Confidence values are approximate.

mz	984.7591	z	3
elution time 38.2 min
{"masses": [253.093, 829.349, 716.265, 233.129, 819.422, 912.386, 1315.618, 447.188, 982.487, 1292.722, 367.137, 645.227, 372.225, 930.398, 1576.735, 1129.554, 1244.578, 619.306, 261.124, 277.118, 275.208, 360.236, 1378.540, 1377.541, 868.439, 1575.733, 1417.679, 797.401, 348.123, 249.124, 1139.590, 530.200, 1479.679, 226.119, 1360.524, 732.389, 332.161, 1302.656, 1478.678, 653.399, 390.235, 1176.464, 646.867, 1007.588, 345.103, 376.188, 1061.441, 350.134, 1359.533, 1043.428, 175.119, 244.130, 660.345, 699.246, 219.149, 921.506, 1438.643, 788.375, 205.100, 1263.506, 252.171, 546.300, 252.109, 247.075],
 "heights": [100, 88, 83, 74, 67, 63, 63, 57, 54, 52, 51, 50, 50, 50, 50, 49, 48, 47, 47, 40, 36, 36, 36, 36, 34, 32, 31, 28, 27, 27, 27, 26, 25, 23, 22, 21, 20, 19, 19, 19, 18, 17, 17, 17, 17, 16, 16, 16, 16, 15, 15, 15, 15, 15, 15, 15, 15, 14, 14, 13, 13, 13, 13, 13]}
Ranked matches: {"DHNYDALTMDSNPYADFYSINDDKK": "99%"}
PTMs: none
Formula: C128H182N32O47S
Calculated mass: 2951.2556 Da
Error: -0.0 ppm
Bonds covered: 21 of 24
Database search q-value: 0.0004
Species: Flavobacterium johnsoniae
Measured neutral mass: 2951.255 Da
Stretches of unproven order: D1-H2, N21-D22
Fragment annotation: int. PY-CO (233.13), y4-H2O^2 (244.13), int. MD (247.08), int. HN (252.11), b2 (253.09), int. PY (261.12), y2 (275.21), int. PYA (332.16), int. NDD (345.10), int. TMD (348.12), int. YDA (350.13), b3 (367.14), y3-H2O (372.23), y3 (390.24), int. PYAD (447.19), b4 (530.20), y5 (619.31), b5 (645.23), b6 (716.27), y6 (732.39), y13^2 (788.38), y7 (819.42), b7 (829.35), b8-H2O (912.39), b8 (930.40), y8 (982.49), b9-H2O (1043.43), b9 (1061.44), y9 (1129.55), b10 (1176.46), y10 (1244.58), b11 (1263.51), y11 (1315.62), b12-H2O (1359.53), b12-NH3 (1360.52), b12 (1377.54), b12 13C (1378.54), y12 (1478.68), y12 13C (1479.68), y13 (1575.73), y13 13C (1576.74)

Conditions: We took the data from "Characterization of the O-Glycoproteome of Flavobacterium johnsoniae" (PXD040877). Sample from Flavobacterium johnsoniae UW101. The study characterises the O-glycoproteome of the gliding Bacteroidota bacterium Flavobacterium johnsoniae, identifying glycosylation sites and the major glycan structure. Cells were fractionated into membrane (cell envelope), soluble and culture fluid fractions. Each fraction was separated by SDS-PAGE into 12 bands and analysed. Sample conditions: strain: UW101; extract: SDS-PAGE gel bands, trypsin digest. Peptides were produced with trypsin as the protease. Tandem mass spectra were obtained on Orbitrap Fusion Lumos.